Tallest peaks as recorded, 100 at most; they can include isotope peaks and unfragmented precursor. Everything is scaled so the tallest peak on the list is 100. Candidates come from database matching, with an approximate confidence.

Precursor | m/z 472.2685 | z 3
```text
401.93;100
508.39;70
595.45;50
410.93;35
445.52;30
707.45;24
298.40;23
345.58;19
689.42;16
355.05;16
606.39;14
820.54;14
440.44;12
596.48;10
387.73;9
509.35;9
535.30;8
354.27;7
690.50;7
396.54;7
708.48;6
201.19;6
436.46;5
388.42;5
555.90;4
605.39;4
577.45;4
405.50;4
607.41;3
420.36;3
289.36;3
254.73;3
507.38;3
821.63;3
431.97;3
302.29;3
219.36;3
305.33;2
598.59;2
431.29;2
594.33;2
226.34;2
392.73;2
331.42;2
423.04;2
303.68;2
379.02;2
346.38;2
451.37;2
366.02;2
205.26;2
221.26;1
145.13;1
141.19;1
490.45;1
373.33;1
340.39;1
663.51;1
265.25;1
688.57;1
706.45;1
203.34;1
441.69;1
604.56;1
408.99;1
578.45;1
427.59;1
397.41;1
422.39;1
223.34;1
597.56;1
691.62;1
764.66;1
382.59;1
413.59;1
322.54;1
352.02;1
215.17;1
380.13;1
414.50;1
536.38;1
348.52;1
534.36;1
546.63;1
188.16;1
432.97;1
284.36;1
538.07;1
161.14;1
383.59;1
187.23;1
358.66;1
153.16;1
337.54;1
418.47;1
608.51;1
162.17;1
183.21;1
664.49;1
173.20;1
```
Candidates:
* [+304.2054]-DDATLSGK[+304.2054] [very strong, 99%]
Molecular formula: C46[13C]14H103N15[15N]2O21 | Monoisotopic mass: 1413.7925 Da | Mass error: -6.2 ppm | From protein: 28 kDa heat- and acid-stable phosphoprotein (Pdap1, Q62785) | Neutral mass: 1413.784 Da | Stretches of unproven order: none
Identified fragments:
  226.34 y1(2+)
  508.39 y2
  254.73 y2(2+)
  595.45 y3
  298.40 y3(2+)
  355.05 y4(2+)
  405.50 y5(2+)
  420.36 b1
  535.30 b2
  606.39 b3
  707.45 b4
  354.27 b4(2+)
  820.54 b5
  410.93 b5(2+)
  577.45 y3-18
  689.42 b4-18
  401.93 b5-18(2+)
  445.52 b6-18(2+)
  507.38 a2
  509.35 y2+i
  536.38 b2+i
  578.45 y3-18+i
  596.48 y3+i
  607.41 b3+i
  821.63 b5+i

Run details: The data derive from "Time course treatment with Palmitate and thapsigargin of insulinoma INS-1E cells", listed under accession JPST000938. The sample originates from Rattus rattus. Conditions of this sample: material: INS-1E insulinoma cells; strain: INS-1E. The protein sample was treated with trypsin for digestion. MS2 spectra: CID, acquired on LTQ Orbitrap Velos. MS2 resolution: low (0.5 m/z tolerance).